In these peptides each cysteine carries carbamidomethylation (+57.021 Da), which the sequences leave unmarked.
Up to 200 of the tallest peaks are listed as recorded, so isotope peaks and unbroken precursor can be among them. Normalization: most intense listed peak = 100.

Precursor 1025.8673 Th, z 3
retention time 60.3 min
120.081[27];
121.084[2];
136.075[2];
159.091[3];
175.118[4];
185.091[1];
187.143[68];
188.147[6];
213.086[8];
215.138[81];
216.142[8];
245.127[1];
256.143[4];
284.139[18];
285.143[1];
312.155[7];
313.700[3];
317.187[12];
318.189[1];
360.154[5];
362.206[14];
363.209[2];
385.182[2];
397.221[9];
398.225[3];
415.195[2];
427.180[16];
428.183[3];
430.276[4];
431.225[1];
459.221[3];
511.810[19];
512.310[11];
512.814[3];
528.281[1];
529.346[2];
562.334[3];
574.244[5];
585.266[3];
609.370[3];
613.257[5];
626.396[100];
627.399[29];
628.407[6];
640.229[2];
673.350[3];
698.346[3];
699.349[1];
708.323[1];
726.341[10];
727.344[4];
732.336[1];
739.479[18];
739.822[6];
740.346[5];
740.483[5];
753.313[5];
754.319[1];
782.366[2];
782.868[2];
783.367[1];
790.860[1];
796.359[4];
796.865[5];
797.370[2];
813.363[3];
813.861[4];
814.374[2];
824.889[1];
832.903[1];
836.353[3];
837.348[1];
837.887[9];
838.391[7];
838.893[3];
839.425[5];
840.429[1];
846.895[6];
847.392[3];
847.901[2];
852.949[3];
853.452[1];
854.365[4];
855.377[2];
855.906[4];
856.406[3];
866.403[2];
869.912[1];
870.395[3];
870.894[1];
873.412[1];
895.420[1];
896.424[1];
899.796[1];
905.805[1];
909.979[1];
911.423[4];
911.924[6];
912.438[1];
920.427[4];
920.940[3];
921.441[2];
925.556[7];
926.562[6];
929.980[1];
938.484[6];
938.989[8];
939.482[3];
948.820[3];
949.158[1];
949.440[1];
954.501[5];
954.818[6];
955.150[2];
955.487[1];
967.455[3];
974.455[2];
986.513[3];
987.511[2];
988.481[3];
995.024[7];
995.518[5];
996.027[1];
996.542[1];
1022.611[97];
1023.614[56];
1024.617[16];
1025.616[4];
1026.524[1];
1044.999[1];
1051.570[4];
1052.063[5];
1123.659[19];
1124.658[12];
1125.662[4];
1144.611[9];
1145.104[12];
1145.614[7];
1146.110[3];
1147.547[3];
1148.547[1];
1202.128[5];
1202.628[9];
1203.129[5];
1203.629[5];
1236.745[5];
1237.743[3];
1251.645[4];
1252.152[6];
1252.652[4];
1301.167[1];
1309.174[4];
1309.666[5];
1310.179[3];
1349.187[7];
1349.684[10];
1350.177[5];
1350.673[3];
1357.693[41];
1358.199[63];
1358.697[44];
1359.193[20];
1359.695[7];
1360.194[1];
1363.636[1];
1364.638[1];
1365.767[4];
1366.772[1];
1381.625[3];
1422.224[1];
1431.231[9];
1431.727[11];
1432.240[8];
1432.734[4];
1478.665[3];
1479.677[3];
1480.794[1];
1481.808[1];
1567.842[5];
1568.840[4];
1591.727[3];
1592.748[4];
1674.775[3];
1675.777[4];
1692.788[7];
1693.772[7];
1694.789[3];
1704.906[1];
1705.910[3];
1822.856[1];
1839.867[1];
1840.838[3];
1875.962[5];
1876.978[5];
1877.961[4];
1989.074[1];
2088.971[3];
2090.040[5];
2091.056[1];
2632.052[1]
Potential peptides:
* TLFPDVDWLIGNHSDELTPWIPVIAAR 0.99
Chemical formula: C144H215N35O40
Intensity explained: 82%
Backbone bonds with an ion: 23 of 26
From protein: Probable tRNA (uracil-O(2)-)-methyltransferase (TRMT44, Q8IYL2)
Protein's organism: Homo sapiens
Measured neutral mass: 3074.580 Da
Residues the ladder does not order: T1-L2, I24-A26
Peaks accounted for:
120.081  imm F
121.084  imm F isotope
159.091  imm W
175.118  y1
185.091  int PD-CO
187.143  a2
188.147  a2 isotope
213.086  int PD
215.138  b2
216.142  b2 isotope
245.127  int FP
256.143  int PW-CO
284.139  int PW
285.143  int PW isotope
312.155  int PDV
313.700  y6++
360.154  int FPD
362.206  b3
363.209  b3 isotope
397.221  int PWI
398.225  int PWI isotope
415.195  int DWL
427.180  int PDVD
428.183  int PDVD isotope
430.276  y4
459.221  int FPDV
511.810  y9++
512.310  y9++ isotope
512.814  y9++ 2nd isotope
528.281  int DWLI
529.346  y5
562.334  y10++
609.370  y6-NH3
613.257  int PDVDW
626.396  y6
627.399  y6 isotope
628.407  y6 2nd isotope
673.350  b6
726.341  int PDVDWL
727.344  int PDVDWL isotope
739.479  y7
740.483  y7 isotope
846.895  b15-H2O++
847.392  b15-H2O++ isotope
847.901  b15-H2O++ 2nd isotope
852.949  y15++
853.452  y15++ isotope
855.906  b15++
856.406  b15++ isotope
909.979  y16++
911.423  b16-H2O++
911.924  b16-NH3++
920.427  b16++
925.556  y8
926.562  y8 isotope
929.980  y17-NH3++
938.484  y17++
938.989  y17++ isotope
974.455  b8
986.513  y18-NH3++
995.024  y18++
995.518  y18++ isotope
996.027  y18++ 2nd isotope
1022.611  y9
1023.614  y9 isotope
1024.617  y9 2nd isotope
1025.616  y9 3rd isotope
1051.570  y19++
1052.063  y19++ isotope
1123.659  y10
1124.658  y10 isotope
1125.662  y10 2nd isotope
1144.611  y20++
1145.104  y20++ isotope
1145.614  y20++ 2nd isotope
1146.110  y20++ 3rd isotope
1202.128  y21++
1202.628  y21++ isotope
1203.129  y21++ 2nd isotope
1203.629  y21++ 3rd isotope
1236.745  y11
1237.743  y11 isotope
1251.645  y22++
1252.152  y22++ isotope
1252.652  y22++ 2nd isotope
1309.174  y23++
1309.666  y23++ isotope
1310.179  y23++ 2nd isotope
1349.187  y24-NH3++
1349.684  y24-NH3++ isotope
1350.177  y24-NH3++ 2nd isotope
1350.673  y24-NH3++ 3rd isotope
1357.693  y24++
1358.199  y24++ isotope
1358.697  y24++ 2nd isotope
1359.193  y24++ 3rd isotope
1422.224  y25-H2O++
1431.231  y25++
1431.727  y25++ isotope
1432.240  y25++ 2nd isotope
1432.734  y25++ 3rd isotope
1480.794  y13
1481.808  y13 isotope
1567.842  y14
1568.840  y14 isotope
1692.788  b15-H2O
1704.906  y15
1875.962  y17
1876.978  y17 isotope

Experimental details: Derived from Homo sapiens. Peptides were generated by digestion with trypsin. The method of fragmentation was HCD.